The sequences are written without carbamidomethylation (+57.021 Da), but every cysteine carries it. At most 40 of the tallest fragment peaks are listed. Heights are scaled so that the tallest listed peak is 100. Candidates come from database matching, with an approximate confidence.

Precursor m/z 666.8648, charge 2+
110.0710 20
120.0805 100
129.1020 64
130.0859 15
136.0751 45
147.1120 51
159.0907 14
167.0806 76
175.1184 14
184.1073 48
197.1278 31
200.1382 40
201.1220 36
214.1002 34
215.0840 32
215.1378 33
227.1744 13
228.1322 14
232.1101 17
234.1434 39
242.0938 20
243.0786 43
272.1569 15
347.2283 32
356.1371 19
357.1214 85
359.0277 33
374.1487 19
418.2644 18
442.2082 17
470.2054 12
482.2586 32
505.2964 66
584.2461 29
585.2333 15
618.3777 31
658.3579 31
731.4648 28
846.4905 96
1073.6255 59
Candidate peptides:
#1 QMNIDLLSALSK - very high
PTMs: none; Elemental formula: C57H101N15O19S; Backbone bonds with an ion: 10 of 11; Protein: GIF (MEDL_28528, A0A8S3S0R7); Location: 100-111; Neutral mass: 1331.715 Da
Peak assignments: [(129.1020, "y1-H2O"), (130.0859, "y1-NH3"), (147.1120, "y1"), (200.1382, "int. NI-CO"), (201.1220, "int. LS"), (227.1744, "int. LL"), (228.1322, "int. NI"), (232.1101, "a2"), (234.1434, "y2"), (242.0938, "b2-H2O"), (243.0786, "b2-NH3"), (347.2283, "y3"), (356.1371, "b3-H2O"), (357.1214, "b3-NH3"), (374.1487, "b3"), (418.2644, "y4"), (470.2054, "b4-NH3"), (505.2964, "y5"), (584.2461, "b5-H2O"), (585.2333, "b5-NH3"), (618.3777, "y6"), (731.4648, "y7"), (846.4905, "y8"), (1073.6255, "y10")]

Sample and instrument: Sample: Mytilus edulis. Sample details: material: digestive gland mitochondria; extract: phosphoprotein enrichment; treatment: normoxic control. The peptides come from proteins digested with trypsin. Source instrument: Q Exactive.